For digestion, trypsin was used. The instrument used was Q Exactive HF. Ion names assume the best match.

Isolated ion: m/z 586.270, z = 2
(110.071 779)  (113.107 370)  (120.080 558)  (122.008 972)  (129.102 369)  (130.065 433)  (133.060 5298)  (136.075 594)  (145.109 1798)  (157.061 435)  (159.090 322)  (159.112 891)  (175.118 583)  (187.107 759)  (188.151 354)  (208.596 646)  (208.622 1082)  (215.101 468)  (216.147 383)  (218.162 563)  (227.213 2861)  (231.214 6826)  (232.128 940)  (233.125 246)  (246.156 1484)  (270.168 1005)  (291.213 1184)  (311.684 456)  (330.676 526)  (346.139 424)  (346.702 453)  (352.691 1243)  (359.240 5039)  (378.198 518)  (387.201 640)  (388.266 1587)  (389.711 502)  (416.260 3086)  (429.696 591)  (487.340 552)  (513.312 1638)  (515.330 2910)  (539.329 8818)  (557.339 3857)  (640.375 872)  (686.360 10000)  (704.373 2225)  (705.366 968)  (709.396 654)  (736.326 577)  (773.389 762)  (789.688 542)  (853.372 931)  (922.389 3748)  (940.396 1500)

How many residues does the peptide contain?
Its length is 9 residues.

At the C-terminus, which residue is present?
Asparagine, i.e. N.

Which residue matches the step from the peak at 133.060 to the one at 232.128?
Here the gap is 99.068, a match for valine (V) with its residue mass of 99.068.

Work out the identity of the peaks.
- y1, 133.060
- y2, 232.128
- b1, 246.156
- b2, 359.240
- b4, 557.339
- b5, 704.373
- b6, 853.372
- b7, 940.396
- y2-NH3, 215.101
- b4-H2O, 539.329
- b5-CH4SO, 640.375
- b5-H2O, 686.360
- b7-H2O, 922.389
- a1, 218.162
- internal SV-CO, 159.112
- internal SV, 187.107
- internal PTM[Oxidation], 346.139
- intact tag, 145.109

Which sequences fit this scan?
[iTRAQ4plex]-TLPTM[Oxidation]C[Methylthio]SVN
Probability correct: 0.99

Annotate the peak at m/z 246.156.
The peak at m/z 246.156 is assigned to b1, which represents the first residue (T), charge 1+.

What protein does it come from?
Glutenin, low molecular weight subunit PTDUCD1 (P16315, Triticum aestivum), residues 265 to 273 (shared; other genes: 78).

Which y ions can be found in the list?
y1 and y2.